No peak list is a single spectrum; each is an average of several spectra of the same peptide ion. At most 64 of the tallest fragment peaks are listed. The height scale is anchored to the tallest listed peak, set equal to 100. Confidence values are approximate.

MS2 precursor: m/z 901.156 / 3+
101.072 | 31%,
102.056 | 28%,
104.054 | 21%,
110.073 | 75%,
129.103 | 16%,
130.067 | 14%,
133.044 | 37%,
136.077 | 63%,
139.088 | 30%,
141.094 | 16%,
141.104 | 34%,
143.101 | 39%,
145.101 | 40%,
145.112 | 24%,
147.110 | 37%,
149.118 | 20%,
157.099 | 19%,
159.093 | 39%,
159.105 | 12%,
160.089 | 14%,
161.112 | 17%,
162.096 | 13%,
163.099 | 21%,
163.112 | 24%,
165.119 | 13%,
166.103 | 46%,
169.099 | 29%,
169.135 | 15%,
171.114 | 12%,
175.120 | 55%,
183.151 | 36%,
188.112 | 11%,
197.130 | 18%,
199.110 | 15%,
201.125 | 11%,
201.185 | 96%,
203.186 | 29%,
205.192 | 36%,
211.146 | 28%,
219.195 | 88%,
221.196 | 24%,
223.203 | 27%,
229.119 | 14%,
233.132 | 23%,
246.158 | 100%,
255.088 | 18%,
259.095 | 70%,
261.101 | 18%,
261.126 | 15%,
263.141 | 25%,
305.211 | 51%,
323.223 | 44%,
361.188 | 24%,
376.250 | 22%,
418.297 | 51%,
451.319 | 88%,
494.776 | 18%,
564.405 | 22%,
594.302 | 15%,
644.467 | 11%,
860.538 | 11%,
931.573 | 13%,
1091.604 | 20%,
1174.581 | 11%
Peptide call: [+304.2054]-LLLSEAC[+57.0215]PLILDYHVALDN[+0.9840]AR - 90%
Molecular formula: C114[13C]7H197N30[15N]O36S
Cleavages seen: 9 of 20
Peak assignments:
m/z 246.158: y2
m/z 110.073: imm H
m/z 136.077: imm Y
m/z 175.120: y1
m/z 305.211: tag ion
m/z 418.297: b1
m/z 133.044: imm C(cam)
m/z 102.056: imm E
m/z 361.188: y3
m/z 1091.604: b7
m/z 931.573: b6
m/z 860.538: b5
m/z 1174.581: y10
m/z 644.467: b3

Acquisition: The sample was sourced from Escherichia coli. For these spectra the fragmentation method was HCD.